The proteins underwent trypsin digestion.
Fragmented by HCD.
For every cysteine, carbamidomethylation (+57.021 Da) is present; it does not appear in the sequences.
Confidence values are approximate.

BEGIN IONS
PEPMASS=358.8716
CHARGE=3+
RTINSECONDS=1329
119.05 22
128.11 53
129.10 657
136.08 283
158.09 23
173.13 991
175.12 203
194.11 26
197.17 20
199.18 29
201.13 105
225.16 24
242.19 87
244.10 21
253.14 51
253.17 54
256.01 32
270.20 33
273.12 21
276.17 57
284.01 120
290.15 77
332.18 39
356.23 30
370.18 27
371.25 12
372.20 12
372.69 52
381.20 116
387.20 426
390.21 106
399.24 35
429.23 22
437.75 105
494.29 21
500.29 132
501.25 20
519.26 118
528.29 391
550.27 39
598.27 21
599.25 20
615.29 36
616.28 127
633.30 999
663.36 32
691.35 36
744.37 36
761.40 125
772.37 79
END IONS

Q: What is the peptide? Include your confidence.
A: SLLKNENTR
Est. probability: 99%

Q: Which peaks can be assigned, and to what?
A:
mz,ion
158.09,y1-NH3+
173.13,a2+
175.12,y1+
201.13,b2+
242.19,LK internal
244.10,NE internal
276.17,y2+
356.23,LKN internal
372.69,y6-NH3++
381.20,y6++
390.21,y3+
429.23,y7-NH3++
437.75,y7++
494.29,y8++
501.25,y4-H2O+
519.26,y4+
615.29,y5-H2O+
616.28,y5-NH3+
633.30,y5+
744.37,y6-NH3+
761.40,y6+

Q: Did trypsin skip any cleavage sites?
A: 1, C-terminal to K4.

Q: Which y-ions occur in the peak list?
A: y1, y2, y3, y4, y5, y6, y7 and y8.

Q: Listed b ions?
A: b2.

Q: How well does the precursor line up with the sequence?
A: Theoretical m/z 358.8683; mass error +9.3 ppm.